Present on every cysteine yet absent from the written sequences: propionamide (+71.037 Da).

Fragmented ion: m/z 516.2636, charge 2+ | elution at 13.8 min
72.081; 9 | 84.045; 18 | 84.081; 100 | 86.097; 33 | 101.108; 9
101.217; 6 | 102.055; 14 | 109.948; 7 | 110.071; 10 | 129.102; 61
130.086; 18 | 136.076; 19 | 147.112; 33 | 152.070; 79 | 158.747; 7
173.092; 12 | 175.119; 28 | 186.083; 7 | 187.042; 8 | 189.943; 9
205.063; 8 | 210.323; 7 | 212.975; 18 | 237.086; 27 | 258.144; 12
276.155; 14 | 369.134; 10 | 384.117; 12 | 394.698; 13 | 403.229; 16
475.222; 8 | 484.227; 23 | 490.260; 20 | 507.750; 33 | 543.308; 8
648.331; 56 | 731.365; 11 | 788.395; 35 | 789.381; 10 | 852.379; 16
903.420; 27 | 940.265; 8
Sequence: KDACGPLEK, 0.99
Calculated mass: 1030.5117 Da | Share of listed intensity explained: 49% | Backbone bonds with an ion: 5 of 8 | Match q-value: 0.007 | Measured neutral mass: 1030.513 Da
Fragment matches: {"147.112": "y1+", "276.155": "y2+", "543.308": "y5+", "788.395": "y7+", "394.698": "y7++", "903.420": "y8+", "129.102": "y1-H2O+", "130.086": "y1-NH3+", "258.144": "y2-H2O+", "101.108": "a1+", "507.750": "precursor-NH3++", "84.045": "imm. E-H2O", "84.081": "imm. K-NH3", "86.097": "imm. L/I", "102.055": "imm. E"}

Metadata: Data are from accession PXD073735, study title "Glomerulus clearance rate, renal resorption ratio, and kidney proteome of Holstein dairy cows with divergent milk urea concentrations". Sample from Bos taurus. Sample conditions: strain: German Holstein; material: kidney cortex and medulla; medium: total mixed ration, 15% crude protein. Proteins were subjected to digestion with trypsin. Instrument: Q Exactive HF.